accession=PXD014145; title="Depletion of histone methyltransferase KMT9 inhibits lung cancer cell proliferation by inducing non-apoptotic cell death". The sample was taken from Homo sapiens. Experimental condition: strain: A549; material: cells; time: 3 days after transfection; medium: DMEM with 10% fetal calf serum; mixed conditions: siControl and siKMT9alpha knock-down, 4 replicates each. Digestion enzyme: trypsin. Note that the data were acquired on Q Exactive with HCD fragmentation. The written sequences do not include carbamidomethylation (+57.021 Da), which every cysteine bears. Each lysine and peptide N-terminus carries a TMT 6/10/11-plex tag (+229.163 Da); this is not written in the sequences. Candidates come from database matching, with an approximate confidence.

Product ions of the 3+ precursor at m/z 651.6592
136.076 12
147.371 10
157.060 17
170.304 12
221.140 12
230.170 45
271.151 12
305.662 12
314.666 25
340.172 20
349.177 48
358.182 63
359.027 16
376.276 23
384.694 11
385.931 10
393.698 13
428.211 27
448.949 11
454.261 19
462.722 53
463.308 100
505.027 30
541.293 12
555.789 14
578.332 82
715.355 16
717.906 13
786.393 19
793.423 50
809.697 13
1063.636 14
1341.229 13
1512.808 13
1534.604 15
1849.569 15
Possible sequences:
- SHSSSASSAESQDSK (very high, 99%)
Molecular formula: C72[13C]8H131N21[15N]2O33; Mass error: +3.5 ppm; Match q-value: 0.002; Protein's organism: Homo sapiens
Peak identities:
- whole tag, 230.170
- b3++, 271.151
- b4-H2O++, 305.662
- b4++, 314.666
- b5-H2O++, 349.177
- b5++, 358.182
- y1, 376.276
- b6-H2O++, 384.694
- b6++, 393.698
- b7-H2O++, 428.211
- b2, 454.261
- y2, 463.308
- b3, 541.293
- y3, 578.332
- b5, 715.355
- b6, 786.393
- y5, 793.423